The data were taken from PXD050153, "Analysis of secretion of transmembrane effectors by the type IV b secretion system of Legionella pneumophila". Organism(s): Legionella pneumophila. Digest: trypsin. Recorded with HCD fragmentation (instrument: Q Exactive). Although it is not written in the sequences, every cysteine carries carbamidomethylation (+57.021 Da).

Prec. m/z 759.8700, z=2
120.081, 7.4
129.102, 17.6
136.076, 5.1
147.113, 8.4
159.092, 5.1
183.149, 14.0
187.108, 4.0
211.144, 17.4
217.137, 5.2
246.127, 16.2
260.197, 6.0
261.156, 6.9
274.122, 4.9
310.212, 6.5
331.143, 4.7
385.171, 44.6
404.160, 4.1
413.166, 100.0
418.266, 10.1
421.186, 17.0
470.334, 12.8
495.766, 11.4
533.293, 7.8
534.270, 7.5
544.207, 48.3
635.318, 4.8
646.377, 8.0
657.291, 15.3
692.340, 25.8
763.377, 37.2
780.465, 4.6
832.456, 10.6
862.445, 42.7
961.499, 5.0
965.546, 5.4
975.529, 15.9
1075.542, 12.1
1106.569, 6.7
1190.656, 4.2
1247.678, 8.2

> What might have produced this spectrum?
(-17.03)-QSDVMIVAGTLCNK [very high, 99%]

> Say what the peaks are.
129.102 y(1)-H2O
147.113 y(1)
246.127 internal LC-CO
261.156 y(2)
274.122 internal LC
385.171 a(4)
404.160 y(3)-NH3
413.166 b(4)
421.186 y(3)
534.270 y(4)
544.207 b(5)
635.318 y(5)
657.291 b(6)
692.340 y(6)
763.377 y(7)
862.445 y(8)
975.529 y(9)
1106.569 y(10)

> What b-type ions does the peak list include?
b4, b5 and b6.

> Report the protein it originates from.
NADH-quinone oxidoreductase subunit B (nuoB, Q5ZRT9), residues 65 to 78.

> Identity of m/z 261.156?
That peak, m/z 261.156, is y(2): the last 2 residues (NK), charge 1+.

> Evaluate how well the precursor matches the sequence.
m/z calculated: 759.8682. Resulting error: +2.4 ppm.